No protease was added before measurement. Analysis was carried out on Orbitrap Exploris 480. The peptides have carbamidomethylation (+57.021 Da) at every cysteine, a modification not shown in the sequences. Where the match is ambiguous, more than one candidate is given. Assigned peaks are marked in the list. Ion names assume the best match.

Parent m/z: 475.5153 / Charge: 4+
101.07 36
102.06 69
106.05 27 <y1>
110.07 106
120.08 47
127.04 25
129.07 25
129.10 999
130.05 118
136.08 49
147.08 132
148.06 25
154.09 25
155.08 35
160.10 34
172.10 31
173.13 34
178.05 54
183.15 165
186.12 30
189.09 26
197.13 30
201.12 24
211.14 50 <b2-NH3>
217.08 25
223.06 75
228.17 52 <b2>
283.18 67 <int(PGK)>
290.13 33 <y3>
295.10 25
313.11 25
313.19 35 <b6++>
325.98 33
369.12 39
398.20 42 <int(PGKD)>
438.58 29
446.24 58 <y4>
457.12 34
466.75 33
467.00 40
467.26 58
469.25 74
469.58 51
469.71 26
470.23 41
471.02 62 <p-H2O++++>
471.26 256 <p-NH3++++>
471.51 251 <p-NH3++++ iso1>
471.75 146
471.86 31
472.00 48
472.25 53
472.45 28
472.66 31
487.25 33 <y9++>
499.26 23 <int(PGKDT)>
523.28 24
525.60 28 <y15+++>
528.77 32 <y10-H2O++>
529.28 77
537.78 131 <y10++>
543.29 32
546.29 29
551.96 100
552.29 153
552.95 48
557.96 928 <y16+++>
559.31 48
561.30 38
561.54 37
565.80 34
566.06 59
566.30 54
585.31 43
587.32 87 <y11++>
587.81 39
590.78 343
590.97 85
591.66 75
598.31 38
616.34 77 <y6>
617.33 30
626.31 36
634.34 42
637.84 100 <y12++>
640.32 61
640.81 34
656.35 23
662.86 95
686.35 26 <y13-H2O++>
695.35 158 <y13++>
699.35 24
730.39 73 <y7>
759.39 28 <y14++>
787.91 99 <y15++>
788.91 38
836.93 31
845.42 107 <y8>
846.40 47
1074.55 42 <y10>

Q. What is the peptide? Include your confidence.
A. KVPGKDTVTKDNGIRPSS
Conf.: confident

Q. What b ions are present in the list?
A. b2 and b6.

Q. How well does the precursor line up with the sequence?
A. The calculated m/z comes out at 475.5128, for an error of +5.2 ppm.

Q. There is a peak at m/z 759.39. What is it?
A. That's y14++ at m/z 759.39, in other words the last 14 residues (KDTVTKDNGIRPSS), charge 2+.

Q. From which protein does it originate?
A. Trifunctional enzyme subunit beta, mitochondrial (HADHB, P55084), residues 268 to 285.